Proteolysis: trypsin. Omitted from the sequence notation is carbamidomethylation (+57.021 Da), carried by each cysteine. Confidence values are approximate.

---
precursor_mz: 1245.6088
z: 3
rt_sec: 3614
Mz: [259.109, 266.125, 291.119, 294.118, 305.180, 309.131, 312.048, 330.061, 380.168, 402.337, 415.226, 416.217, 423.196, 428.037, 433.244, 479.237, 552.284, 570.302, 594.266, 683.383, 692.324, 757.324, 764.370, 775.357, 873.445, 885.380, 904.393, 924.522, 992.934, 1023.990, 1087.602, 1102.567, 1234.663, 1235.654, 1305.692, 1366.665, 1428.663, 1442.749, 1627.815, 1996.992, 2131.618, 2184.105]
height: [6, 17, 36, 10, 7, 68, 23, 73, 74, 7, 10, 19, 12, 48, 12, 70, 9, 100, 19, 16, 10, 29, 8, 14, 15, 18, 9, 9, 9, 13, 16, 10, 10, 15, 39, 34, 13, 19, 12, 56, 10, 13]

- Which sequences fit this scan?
  NGHAVDYQTGPIIWGEPGTNGQHAFYQLIHQGTK, probability 99%

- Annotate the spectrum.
  266.13: internal-QH; 291.12: b3-H2O; 305.18: y3; 309.13: b3; 380.17: b4; 415.23: y4-H2O; 416.22: y4-NH3; 423.20: internal-HAVD; 433.24: y4; 479.24: b5; 552.28: y5-H2O; 570.30: y5; 594.27: b6; 683.38: y6; 757.32: b7; 885.38: b8; 924.52: y8; 1087.60: y9; 1234.66: y10; 1305.69: y11; 1366.67: b13; 1442.75: y12; 1627.82: y14; 1996.99: y18

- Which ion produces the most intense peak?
  Peak at m/z 570.302, assigned y5: the last 5 residues (HQGTK), charge 1+.